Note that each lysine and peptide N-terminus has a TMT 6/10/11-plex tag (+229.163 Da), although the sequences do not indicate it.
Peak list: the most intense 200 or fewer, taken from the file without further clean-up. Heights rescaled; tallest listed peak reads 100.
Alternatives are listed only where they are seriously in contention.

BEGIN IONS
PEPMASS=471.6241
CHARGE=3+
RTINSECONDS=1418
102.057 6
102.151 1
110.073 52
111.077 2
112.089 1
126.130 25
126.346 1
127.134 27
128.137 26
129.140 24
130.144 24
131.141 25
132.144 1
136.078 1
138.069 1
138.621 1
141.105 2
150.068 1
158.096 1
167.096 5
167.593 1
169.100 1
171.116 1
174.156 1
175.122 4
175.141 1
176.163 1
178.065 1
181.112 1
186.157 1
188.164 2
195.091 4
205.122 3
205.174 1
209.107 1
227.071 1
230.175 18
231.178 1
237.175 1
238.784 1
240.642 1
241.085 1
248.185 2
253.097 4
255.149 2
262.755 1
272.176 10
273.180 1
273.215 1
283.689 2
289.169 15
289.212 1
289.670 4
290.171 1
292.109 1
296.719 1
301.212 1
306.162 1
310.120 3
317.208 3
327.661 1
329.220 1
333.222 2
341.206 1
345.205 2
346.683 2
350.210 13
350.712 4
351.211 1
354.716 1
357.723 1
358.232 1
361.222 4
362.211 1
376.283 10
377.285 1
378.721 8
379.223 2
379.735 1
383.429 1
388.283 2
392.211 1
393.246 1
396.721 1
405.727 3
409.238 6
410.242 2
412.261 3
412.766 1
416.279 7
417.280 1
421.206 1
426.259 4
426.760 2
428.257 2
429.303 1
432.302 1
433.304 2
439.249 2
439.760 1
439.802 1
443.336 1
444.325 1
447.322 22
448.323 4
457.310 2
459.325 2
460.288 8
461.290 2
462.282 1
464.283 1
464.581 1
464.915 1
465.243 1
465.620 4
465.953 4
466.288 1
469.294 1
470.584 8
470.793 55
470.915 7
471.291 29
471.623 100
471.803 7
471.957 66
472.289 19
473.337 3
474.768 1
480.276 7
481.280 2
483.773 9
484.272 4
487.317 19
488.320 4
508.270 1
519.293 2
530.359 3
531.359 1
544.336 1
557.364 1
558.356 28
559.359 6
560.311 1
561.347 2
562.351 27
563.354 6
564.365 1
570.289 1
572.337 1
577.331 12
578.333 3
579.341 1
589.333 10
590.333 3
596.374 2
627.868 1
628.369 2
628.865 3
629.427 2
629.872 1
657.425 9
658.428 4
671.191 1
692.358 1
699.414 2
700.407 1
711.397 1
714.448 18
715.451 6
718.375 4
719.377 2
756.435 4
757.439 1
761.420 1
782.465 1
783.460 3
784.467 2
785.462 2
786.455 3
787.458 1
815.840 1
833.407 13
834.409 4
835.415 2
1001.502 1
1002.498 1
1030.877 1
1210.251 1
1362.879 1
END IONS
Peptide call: SVAAVGHDAK - high
Formula: C56[13C]8H107N15[15N]2O18
Theoretical neutral mass: 1411.8189 Da
Share of listed intensity explained: 67%
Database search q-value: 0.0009
Residues whose order the peaks leave open: none
Fragment matches:
471.623  p+++
471.957  p+++ isotope
110.073  H immonium
558.356  b4+
562.351  y3+
127.134  reporter
128.137  reporter
126.130  reporter
131.141  reporter
129.140  reporter
130.144  reporter
447.322  y2+
487.317  b3+
472.289  p+++ 2nd isotope
714.448  b6+
230.175  cleaved tag
350.210  y4++
376.283  y1+
483.773  b8++
657.425  b5+
378.721  y5++
416.279  b2+
563.354  y3+ isotope
559.359  b4+ isotope
715.451  b6+ isotope
167.096  internal GH-CO
756.435  y5+
465.620  p-H2O+++
195.091  internal GH
484.272  b8++ isotope
488.320  b3+ isotope
448.323  y2+ isotope
465.953  p-H2O+++ isotope
253.097  internal HD
426.259  b7++
658.428  b5+ isotope
350.712  y4++ isotope
310.120  internal GHD
530.359  a4+
317.208  b1+
699.414  y4+
111.077  H immonium isotope
519.293  b9++
459.325  a3+
629.427  a5+
428.257  y6++
388.283  a2+
426.760  b7++ isotope
379.223  y5++ isotope
757.439  y5+ isotope
231.178  cleaved tag isotope
544.336  y3-H2O+
417.280  b2+ isotope
377.285  y1+ isotope
466.288  p-H2O+++ 2nd isotope
132.144  reporter isotope
531.359  a4+ isotope
341.206  y4-H2O++
474.768  b8-H2O++
171.116  internal VA
351.211  y4++ 2nd isotope
289.212  a1+

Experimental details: Enzyme: trypsin. These are HCD spectra.